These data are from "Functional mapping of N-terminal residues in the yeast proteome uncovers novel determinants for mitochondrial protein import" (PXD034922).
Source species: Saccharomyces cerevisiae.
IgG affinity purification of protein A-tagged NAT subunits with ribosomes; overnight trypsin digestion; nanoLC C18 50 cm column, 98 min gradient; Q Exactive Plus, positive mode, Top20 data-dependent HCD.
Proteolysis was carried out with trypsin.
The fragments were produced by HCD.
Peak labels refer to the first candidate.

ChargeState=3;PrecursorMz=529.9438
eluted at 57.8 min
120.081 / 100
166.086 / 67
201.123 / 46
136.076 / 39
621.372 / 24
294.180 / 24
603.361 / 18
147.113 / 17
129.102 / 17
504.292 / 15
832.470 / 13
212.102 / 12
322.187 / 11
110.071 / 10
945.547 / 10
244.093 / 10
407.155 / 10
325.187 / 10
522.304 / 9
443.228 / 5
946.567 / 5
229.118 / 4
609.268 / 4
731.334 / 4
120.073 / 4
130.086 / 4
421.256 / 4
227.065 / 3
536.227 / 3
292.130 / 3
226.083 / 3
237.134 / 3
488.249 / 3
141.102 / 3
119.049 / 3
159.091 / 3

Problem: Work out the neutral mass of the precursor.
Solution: 1586.810 Da [(m/z − 1.00728) × 3].

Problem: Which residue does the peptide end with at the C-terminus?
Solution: Phenylalanine, symbol F.

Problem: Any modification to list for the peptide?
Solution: No, nothing to report.

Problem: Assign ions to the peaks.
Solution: 166.09 [y1]; 322.19 [b3]; 421.26 [b4]; 522.30 [b5]; 621.37 [b6]; 832.47 [b8]; 945.55 [b9]; 504.29 [b5-H2O]; 603.36 [b6-H2O]; 201.12 [int. VT]; 212.10 [int. PN]; 237.13 [int. HV]; 244.09 [int. QD]; 292.13 [int. YQ]; 325.19 [int. PNL]; 407.16 [int. YQD]; 488.25 [int. PNLY]; 731.33 [int. PNLYQD]; 110.07 [imm H]; 120.08 [imm F]; 136.08 [imm Y]

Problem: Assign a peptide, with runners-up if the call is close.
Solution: LAHVTVPNLYQDAF
ID confidence: almost certain